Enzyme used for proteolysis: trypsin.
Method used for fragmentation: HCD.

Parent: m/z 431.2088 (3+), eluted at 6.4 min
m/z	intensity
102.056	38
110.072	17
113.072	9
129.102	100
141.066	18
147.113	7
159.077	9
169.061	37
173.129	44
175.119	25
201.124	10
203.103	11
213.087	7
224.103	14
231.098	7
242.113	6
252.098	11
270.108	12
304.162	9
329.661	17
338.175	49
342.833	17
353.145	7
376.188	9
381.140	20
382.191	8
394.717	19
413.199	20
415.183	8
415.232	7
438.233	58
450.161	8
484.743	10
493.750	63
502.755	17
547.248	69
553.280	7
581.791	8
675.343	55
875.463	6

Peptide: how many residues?
Length: 11 residues.

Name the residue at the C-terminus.
Residue: arginine (R).

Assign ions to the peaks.
175.119 y1, 304.162 y2, 547.248 y4, 675.343 y5, 338.175 y5^2, 394.717 y6^2, 875.463 y7, 438.233 y7^2, 502.755 y8^2, 553.280 y9^2, 581.791 y10^2, 329.661 y5-NH3^2, 493.750 y8-H2O^2, 169.061 b2-H2O, 270.108 b3-H2O, 102.056 a1, 159.077 a2, 173.129 internal SI-CO, 201.124 internal SI, 203.103 internal TE-CO, 213.087 internal TE-H2O, 231.098 internal TE

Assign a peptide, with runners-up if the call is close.
EGTESIKDQER (near certain)

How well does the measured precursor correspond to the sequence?
Expected m/z 431.2090; deviation -0.5 ppm.